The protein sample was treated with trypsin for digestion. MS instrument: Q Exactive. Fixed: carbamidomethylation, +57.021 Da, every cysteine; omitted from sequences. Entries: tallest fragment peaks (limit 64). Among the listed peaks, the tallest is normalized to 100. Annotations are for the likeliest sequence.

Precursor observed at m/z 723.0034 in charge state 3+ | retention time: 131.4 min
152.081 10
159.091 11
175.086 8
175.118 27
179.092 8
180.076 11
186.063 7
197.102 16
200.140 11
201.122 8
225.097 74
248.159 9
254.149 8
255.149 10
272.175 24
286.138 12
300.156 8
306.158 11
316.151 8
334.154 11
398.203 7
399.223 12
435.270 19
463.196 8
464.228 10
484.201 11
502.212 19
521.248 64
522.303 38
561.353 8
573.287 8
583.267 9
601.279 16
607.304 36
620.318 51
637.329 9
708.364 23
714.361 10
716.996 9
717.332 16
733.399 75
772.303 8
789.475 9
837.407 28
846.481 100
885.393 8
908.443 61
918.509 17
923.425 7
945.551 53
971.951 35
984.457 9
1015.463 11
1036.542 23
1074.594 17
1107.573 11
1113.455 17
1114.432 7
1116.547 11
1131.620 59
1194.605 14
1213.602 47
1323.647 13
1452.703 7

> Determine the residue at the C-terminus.
Arginine, symbol R.

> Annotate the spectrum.
* 175.12 = y1+ +R
* 522.30 = y4+ +AYI
* 637.33 = y5+ +D
* 708.36 = y6+ +A
* 837.41 = y7+ +E
* 908.44 = y8+ +A
* 1036.54 = y9+ +K
* 1107.57 = y10+ +A
* 1194.61 = y11+ +S
* 1323.65 = y12+ +E
* 1452.70 = y13+ +E
* 923.43 = y16++ +TEY
* 971.95 = y17++ +P
* 1015.46 = y18++ +S
* 225.10 = b2+ +HS
* 197.10 = a2+
* 717.00 = prec-H2O+++
* 286.14 = internal SPT
* 717.33 = prec-H2O+++ isotope

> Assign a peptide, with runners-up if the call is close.
HSPTEYEESAKAEADAYIR
Posterior probability: 99%
Runners-up: n/a
Probable second peptide in the scan: SDIGEVILVGGMTR (2+), giving b3+ 316.15, y4+ 464.23, b5+ 502.21, y5+ 521.25, b6+ 601.28, y6+ 620.32, b7+ 714.36, y7+ 733.40, y8+ 846.48, y9+ 945.55, y10+ 1074.59, y11+ 1131.62